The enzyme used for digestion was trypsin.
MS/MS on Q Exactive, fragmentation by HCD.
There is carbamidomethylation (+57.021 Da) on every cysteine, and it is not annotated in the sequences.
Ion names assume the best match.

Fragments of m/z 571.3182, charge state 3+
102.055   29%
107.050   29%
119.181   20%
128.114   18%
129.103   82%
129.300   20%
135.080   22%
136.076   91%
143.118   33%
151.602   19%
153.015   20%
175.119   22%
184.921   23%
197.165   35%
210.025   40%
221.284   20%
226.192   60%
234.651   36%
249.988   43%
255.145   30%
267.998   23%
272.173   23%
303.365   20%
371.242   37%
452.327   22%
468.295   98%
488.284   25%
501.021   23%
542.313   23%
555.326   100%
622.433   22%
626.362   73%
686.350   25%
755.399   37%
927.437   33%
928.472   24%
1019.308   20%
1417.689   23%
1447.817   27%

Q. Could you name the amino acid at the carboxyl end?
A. R, arginine.

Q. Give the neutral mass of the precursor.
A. The calculation (m/z − 1.00728) × 3 returns 1710.933 Da.

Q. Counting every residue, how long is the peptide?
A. Length: 16 residues.

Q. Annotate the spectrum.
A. {"555.326": "y5", "468.295": "y4", "136.076": "Y immonium", "626.362": "y6", "371.242": "y3", "755.399": "y7", "234.651": "y4++", "143.118": "a2", "102.055": "E immonium", "175.119": "y1", "622.433": "b6", "452.327": "internal KPIL"}

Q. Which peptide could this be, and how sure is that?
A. AVKPILYGDEASPPVR, 99%